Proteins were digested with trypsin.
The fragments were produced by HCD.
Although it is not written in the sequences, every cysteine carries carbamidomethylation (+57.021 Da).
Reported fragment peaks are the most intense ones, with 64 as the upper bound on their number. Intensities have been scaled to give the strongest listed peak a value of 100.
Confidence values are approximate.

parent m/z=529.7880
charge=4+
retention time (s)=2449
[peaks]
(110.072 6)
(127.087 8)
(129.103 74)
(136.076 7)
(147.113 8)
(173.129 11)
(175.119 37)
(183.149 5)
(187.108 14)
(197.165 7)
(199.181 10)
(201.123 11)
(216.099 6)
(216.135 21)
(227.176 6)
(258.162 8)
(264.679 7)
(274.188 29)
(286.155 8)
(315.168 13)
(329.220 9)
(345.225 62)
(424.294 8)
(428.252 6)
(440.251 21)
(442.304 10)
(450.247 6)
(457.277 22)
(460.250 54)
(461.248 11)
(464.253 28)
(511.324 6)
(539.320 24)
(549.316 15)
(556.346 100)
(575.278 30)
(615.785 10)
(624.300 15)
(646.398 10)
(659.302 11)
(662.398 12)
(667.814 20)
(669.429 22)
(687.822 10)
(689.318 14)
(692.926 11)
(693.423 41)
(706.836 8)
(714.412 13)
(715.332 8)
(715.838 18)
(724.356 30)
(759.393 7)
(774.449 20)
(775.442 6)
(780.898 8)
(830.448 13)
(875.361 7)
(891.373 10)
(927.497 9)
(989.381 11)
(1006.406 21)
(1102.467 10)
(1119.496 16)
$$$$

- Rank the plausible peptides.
  KITNVLLSKLDSDNDDAVR [0.99]

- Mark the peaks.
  {"173.13": "internal LS-CO", "175.12": "y1", "199.18": "internal LL-CO", "201.12": "internal LS", "216.10": "internal TN", "216.14": "internal SK", "227.18": "internal LL", "274.19": "y2", "315.17": "internal TNV", "329.22": "internal LSK", "345.23": "y3", "428.25": "internal ITNV", "440.25": "b4-NH3", "442.30": "internal LLSK", "457.28": "b4", "460.25": "y4", "539.32": "b5-NH3", "556.35": "b5", "575.28": "y5", "615.79": "y11-NH3++", "624.30": "y11++", "659.30": "y12-NH3++", "667.81": "y12++", "669.43": "b6", "689.32": "y6", "714.41": "b13++", "715.84": "y13-NH3++", "724.36": "y13++", "780.90": "y14++", "891.37": "y8", "989.38": "y9-NH3", "1006.41": "y9", "1102.47": "y10-NH3", "1119.50": "y10"}